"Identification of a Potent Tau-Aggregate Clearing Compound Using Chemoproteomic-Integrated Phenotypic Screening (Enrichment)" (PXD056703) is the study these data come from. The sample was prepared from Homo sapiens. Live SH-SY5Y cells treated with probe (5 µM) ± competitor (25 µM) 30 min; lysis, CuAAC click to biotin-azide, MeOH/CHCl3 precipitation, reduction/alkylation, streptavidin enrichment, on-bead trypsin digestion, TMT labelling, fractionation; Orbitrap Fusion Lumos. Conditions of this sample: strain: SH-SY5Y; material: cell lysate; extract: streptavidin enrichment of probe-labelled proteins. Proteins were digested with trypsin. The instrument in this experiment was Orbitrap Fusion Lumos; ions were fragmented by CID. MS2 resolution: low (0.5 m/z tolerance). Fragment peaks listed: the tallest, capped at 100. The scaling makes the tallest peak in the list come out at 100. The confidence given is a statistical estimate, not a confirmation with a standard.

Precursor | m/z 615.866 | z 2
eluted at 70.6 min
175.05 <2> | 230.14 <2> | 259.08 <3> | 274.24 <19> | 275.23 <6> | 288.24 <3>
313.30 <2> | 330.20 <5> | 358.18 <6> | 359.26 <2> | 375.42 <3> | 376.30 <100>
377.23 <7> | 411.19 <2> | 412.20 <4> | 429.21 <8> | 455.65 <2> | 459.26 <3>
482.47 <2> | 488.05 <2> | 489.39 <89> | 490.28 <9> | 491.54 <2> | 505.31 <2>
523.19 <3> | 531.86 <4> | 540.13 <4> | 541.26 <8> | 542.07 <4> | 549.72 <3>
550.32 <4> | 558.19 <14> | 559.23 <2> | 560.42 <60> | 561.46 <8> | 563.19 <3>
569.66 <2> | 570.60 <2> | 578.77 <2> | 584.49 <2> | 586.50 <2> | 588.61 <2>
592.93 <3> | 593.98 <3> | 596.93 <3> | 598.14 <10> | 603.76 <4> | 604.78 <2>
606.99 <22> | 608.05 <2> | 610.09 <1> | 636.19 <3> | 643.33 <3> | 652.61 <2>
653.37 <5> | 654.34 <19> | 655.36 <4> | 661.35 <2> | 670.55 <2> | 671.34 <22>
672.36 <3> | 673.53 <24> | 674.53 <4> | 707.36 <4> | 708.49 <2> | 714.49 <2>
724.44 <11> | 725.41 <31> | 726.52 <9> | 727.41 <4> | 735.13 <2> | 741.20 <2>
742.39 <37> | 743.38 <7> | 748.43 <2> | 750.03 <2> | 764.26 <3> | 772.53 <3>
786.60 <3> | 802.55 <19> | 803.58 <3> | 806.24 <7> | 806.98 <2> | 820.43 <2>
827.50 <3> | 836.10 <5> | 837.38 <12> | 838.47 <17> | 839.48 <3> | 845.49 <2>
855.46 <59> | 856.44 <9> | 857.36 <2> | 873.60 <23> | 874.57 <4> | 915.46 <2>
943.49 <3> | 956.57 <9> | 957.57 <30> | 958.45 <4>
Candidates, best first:
  SGNVAELALK[TMT6plex]	confident
Elemental formula: C51[13C]4H96N13[15N]O17
Calculated monoisotopic mass: 1229.7182 Da
Bonds covered: 7 of 9
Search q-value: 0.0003
Protein match: Nuclear autoantigenic sperm protein (NASP, P49321)
Residues: 662-671
Species: Homo sapiens
Measured neutral mass: 1229.717 Da
Order not fixed by the main ion series: S1-N3
Annotated peaks: 376.30 [y_1+]; 489.39 [y_2+]; 560.42 [y_3+]; 855.46 [b_9+]; 742.39 [b_8+]; 725.41 [b_8-NH3+]; 673.53 [y_4+]; 873.60 [y_6+]; 606.99 [prec-H2O++]; 671.34 [b_7+]; 802.55 [y_5+]; 654.34 [b_7-NH3+]; 838.47 [b_9-NH3+]; 558.19 [b_6+]; 837.38 [b_9-H2O+]; 724.44 [b_8-H2O+]; 856.44 [b_9+ isotope]; 490.28 [y_2+ isotope]; 726.52 [b_8-NH3+ isotope]; 561.46 [y_3+ isotope]; 541.26 [b_6-NH3+]; 429.21 [b_5+]; 743.38 [b_8+ isotope]; 377.23 [y_1+ isotope]; 358.18 [b_4+]; 653.37 [b_7-H2O+]; 330.20 [a_4+]; 874.57 [y_6+ isotope]; 655.36 [b_7-NH3+ isotope]; 674.53 [y_4+ isotope]; 412.20 [b_5-NH3+]; 672.36 [b_7+ isotope]; 259.08 [b_3+]; 643.33 [a_7+]; 827.50 [a_9+]; 839.48 [b_9-NH3+ isotope]; 803.58 [y_5+ isotope]; 559.23 [b_6+ isotope]